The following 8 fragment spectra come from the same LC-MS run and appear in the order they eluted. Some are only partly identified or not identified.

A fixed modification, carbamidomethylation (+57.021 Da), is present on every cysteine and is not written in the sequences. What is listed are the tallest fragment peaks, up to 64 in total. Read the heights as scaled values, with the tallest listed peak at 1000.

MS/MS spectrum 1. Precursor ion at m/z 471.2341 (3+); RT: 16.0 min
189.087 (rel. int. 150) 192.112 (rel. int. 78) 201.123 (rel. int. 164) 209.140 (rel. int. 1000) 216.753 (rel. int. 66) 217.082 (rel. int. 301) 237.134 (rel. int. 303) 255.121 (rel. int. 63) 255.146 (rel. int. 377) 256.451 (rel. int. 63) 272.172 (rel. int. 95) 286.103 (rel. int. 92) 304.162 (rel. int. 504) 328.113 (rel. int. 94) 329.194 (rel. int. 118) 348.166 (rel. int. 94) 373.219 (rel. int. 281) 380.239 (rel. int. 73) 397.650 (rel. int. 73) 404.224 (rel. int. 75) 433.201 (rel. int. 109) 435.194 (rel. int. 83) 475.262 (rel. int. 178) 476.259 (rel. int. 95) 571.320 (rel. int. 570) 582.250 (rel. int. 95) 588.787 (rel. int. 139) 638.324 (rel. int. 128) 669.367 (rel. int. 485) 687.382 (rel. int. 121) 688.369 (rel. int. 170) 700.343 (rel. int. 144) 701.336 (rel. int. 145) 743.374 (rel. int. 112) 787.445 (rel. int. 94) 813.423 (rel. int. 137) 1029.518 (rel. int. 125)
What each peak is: 209.140 = a2, 237.134 = b2, 304.162 = y2, 348.166 = b6++, 433.201 = y3, 435.194 = b4-H2O, 582.250 = b5, 700.343 = y5-NH3, 813.423 = y6-NH3
Best hit: HVESELQREER - 65%; another sequence or form - 35%

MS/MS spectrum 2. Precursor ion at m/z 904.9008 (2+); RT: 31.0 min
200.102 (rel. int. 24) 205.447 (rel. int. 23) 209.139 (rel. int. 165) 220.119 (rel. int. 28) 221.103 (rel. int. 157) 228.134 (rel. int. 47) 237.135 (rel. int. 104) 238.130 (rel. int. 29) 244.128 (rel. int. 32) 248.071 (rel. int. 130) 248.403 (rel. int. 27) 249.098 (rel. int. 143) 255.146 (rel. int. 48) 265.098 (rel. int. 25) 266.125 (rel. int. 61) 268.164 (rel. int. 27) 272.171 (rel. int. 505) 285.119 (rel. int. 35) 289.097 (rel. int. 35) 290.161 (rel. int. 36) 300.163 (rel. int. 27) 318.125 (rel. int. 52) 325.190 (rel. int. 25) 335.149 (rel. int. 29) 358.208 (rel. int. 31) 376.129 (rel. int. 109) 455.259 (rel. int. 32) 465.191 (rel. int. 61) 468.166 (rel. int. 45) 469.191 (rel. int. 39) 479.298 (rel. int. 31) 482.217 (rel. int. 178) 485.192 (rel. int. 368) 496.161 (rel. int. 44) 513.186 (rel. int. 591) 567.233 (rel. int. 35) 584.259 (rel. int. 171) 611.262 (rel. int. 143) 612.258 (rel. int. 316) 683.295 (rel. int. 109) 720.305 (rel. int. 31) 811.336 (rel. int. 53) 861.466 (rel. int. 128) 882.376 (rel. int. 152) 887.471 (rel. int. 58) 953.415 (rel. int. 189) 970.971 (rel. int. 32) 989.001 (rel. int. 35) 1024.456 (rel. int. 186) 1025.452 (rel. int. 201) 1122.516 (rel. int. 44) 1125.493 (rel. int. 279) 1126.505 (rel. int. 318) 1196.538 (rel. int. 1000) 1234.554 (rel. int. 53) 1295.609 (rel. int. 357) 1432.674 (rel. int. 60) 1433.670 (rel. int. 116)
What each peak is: -
Best hit: no confident match

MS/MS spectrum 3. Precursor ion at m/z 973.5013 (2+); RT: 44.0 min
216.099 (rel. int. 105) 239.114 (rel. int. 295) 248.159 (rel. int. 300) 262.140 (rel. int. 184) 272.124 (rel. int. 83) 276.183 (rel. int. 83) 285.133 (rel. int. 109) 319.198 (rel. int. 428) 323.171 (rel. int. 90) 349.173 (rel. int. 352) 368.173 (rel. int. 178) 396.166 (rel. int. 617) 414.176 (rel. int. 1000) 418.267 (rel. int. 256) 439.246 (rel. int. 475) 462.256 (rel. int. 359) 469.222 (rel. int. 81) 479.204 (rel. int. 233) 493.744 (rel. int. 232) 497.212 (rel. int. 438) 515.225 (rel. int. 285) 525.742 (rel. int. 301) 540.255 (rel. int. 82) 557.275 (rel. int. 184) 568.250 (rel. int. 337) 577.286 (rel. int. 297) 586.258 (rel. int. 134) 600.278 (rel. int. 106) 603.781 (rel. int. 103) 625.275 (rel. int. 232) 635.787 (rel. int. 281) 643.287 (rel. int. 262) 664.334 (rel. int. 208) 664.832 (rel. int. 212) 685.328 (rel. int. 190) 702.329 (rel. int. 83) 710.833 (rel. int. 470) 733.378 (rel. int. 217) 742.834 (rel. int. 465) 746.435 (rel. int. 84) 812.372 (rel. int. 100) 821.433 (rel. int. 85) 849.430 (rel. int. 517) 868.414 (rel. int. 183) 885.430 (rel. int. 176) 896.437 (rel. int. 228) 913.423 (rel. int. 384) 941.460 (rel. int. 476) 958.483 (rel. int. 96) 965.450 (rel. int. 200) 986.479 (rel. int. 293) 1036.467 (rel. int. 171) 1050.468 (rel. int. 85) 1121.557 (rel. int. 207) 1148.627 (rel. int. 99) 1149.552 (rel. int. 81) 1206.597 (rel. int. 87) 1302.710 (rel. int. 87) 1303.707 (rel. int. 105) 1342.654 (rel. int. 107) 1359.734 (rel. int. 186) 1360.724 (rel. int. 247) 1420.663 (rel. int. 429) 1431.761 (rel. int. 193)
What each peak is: -
Best hit: not identified

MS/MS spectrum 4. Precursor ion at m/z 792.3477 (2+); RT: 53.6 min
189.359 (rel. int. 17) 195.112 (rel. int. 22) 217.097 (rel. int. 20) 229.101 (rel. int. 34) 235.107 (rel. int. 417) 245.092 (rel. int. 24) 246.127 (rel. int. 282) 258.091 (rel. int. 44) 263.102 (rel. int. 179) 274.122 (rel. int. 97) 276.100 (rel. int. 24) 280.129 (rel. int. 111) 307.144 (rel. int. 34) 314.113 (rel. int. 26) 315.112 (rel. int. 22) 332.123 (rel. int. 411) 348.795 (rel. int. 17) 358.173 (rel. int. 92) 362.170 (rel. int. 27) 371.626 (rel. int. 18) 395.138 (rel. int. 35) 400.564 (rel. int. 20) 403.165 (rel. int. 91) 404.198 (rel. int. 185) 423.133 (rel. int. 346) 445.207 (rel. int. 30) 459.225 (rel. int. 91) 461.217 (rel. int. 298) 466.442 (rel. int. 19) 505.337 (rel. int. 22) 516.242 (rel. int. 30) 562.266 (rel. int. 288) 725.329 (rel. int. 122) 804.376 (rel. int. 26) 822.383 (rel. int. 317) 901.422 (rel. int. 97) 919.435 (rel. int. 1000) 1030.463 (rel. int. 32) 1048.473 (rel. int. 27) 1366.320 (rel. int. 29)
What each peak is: -
Best hit: no peptide assigned

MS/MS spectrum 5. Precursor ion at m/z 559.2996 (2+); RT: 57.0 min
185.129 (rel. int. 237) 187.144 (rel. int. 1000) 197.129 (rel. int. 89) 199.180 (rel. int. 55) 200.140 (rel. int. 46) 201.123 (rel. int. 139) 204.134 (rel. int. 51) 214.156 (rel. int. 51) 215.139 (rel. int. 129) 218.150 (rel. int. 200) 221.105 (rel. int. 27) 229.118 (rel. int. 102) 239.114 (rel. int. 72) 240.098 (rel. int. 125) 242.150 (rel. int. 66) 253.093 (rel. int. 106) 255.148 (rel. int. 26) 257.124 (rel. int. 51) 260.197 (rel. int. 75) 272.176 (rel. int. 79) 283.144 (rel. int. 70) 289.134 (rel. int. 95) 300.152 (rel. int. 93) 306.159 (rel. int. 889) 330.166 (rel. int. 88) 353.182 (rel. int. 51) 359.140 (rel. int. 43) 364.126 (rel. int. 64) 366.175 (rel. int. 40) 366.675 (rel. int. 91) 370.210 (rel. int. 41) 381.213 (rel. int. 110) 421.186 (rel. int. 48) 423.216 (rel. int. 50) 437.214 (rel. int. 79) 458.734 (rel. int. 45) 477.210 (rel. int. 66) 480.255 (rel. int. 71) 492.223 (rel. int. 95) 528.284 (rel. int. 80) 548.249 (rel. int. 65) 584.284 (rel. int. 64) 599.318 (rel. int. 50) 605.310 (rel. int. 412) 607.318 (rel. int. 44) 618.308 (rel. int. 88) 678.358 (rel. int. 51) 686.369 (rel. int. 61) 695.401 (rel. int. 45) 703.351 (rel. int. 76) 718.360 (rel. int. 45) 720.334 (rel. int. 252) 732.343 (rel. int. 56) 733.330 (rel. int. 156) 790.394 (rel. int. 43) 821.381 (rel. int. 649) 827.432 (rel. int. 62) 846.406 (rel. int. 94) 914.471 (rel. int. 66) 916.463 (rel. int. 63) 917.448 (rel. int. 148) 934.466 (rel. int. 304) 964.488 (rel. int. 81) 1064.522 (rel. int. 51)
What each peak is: -
Best hit: unidentified

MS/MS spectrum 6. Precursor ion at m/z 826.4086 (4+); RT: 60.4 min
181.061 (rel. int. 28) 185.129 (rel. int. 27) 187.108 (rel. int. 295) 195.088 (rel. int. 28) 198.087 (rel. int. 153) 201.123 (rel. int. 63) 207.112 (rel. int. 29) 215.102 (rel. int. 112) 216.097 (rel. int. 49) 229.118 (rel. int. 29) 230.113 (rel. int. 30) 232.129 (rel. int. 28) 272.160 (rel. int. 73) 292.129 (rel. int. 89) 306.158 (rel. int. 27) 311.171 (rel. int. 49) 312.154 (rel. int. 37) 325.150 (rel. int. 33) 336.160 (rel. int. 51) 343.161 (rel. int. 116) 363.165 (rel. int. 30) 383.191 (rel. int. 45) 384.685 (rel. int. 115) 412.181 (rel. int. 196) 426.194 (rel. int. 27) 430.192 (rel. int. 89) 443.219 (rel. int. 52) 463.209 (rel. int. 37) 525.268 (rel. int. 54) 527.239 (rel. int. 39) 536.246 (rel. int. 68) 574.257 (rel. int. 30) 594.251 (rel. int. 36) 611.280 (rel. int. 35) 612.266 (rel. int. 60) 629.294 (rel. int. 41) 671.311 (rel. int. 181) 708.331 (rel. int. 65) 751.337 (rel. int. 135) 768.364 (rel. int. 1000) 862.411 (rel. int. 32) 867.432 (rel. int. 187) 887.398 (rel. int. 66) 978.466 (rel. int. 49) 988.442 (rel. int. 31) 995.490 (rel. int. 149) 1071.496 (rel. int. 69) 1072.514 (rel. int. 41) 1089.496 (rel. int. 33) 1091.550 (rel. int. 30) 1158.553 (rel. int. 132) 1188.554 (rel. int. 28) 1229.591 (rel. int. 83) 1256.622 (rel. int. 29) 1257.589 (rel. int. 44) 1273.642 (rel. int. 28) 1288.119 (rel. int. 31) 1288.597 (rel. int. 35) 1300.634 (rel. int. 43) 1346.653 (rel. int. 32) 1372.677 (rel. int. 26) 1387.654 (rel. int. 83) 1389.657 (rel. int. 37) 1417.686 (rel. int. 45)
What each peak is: -
Best hit: unassigned

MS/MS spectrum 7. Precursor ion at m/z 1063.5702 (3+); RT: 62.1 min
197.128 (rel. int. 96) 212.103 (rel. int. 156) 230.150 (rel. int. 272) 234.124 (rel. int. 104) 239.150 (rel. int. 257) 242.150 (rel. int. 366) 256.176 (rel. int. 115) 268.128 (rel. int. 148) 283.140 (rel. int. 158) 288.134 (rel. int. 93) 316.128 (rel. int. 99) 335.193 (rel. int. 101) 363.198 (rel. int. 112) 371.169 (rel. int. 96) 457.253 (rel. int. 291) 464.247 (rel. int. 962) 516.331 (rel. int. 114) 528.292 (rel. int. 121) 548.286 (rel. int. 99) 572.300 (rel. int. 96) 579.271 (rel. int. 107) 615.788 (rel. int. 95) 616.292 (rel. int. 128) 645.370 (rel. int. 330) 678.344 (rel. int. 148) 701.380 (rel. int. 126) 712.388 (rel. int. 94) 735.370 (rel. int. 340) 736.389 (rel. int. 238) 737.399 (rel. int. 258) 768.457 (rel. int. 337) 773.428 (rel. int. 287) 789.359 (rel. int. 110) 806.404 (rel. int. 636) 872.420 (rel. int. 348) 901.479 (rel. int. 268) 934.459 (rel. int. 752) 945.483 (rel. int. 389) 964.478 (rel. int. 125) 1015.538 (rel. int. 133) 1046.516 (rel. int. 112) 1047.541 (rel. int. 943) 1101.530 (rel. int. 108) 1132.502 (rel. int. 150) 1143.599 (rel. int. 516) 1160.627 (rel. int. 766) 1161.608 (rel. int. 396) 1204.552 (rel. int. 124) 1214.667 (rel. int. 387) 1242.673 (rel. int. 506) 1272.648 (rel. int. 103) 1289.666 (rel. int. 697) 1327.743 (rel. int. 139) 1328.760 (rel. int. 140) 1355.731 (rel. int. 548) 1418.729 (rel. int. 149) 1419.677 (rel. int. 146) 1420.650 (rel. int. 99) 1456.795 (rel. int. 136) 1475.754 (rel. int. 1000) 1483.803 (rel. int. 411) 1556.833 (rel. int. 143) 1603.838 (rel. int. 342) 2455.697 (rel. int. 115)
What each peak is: -
Best hit: unidentified

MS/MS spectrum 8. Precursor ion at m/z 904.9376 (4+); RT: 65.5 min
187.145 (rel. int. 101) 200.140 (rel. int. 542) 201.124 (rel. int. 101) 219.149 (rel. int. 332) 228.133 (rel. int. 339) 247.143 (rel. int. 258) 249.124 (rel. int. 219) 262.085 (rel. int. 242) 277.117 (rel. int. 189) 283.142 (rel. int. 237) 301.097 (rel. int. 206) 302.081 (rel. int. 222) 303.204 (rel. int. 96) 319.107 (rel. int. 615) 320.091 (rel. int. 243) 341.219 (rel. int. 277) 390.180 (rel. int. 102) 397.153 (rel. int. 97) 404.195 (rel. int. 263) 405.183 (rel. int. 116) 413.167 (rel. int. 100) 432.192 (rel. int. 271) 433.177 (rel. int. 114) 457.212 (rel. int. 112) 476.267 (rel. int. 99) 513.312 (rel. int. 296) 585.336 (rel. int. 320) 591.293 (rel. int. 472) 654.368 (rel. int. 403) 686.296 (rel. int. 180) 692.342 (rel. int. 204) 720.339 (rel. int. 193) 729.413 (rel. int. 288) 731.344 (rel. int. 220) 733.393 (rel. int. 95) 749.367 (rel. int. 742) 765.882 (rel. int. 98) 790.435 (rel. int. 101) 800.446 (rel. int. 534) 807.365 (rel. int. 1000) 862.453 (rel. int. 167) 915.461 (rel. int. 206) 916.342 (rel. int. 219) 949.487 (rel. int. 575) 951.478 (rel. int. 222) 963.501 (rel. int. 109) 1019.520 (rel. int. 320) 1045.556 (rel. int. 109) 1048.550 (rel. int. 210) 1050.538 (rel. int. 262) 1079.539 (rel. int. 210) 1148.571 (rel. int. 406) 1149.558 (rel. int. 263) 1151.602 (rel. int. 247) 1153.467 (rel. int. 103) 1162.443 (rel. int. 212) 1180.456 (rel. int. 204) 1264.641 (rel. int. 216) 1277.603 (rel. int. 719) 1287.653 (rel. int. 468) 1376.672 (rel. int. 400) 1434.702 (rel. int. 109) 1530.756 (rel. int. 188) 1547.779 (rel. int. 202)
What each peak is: -
Best hit: unknown

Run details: In terms of species, the sample is from Leishmania mexicana MHOM/GT/2001/U1103. Experimental condition: strain: MHOM/GT/2001/U1103 Cas9 T7; material: flagellar skeletons (axonemes) of promastigotes; genotype: parental (Cas9 T7); extract: detergent- and salt-insoluble flagellar skeleton fraction. Protease: trypsin. MS instrument: Q Exactive | fragmentation: HCD.